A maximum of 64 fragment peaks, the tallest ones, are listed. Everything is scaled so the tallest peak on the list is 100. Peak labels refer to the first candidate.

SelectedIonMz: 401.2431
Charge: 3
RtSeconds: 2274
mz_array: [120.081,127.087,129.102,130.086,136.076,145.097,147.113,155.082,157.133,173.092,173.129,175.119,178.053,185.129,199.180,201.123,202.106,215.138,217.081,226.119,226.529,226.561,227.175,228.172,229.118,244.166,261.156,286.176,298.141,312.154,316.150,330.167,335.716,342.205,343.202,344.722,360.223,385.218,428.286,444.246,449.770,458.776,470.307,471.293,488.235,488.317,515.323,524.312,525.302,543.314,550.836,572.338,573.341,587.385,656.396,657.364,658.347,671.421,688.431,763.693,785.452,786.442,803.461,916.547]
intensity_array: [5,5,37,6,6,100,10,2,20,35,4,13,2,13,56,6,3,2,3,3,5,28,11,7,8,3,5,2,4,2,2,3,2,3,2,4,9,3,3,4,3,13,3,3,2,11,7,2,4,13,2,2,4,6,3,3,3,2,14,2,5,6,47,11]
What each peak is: 129.10 y1-H2O; 130.09 y1-NH3; 145.10 a2; 147.11 y1; 155.08 b2-H2O; 157.13 internal-AL-CO; 173.09 b2; 173.13 internal-TV-CO; 185.13 internal-AL; 199.18 internal-LI-CO; 201.12 internal-TV; 217.08 internal-DT; 227.18 internal-LI; 228.17 internal-VK; 229.12 internal-ID; 261.16 y2; 286.18 b3; 298.14 internal-DTV-H2O; 312.15 internal-IDT-H2O; 316.15 internal-DTV; 330.17 internal-IDT; 335.72 y6-H2O 2+; 342.21 internal-LID; 343.20 y3-NH3; 344.72 y6 2+; 360.22 y3; 428.29 internal-TVKV; 444.25 internal-DTVK; 449.77 y8-H2O 2+; 458.78 y8 2+; 470.31 y4-H2O; 488.32 y4; 515.32 y9 2+; 550.84 y10 2+; 587.39 y5; 688.43 y6; 785.45 y7-H2O; 786.44 y7-NH3; 803.46 y7; 916.55 y8
Proposed peptides:
* TALIDTVKVNK: 99%
Modifications: none
Molecular formula: C53H96N14O17
Error: -0.3 ppm
Explained intensity: 80%
Bonds covered: 10 of 10
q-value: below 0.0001
Organism: Fervidobacterium pennivorans
Residues whose order the peaks leave open: none

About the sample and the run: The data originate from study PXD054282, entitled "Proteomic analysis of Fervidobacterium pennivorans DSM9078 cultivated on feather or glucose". Organism(s): Fervidobacterium pennivorans DSM 9078. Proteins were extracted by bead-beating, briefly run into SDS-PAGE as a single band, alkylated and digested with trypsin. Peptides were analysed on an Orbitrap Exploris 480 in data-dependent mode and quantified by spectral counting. Recorded for this sample: strain: DSM 9078; genome: CP003260. Digestion enzyme: trypsin. Instrument | Orbitrap Exploris 480.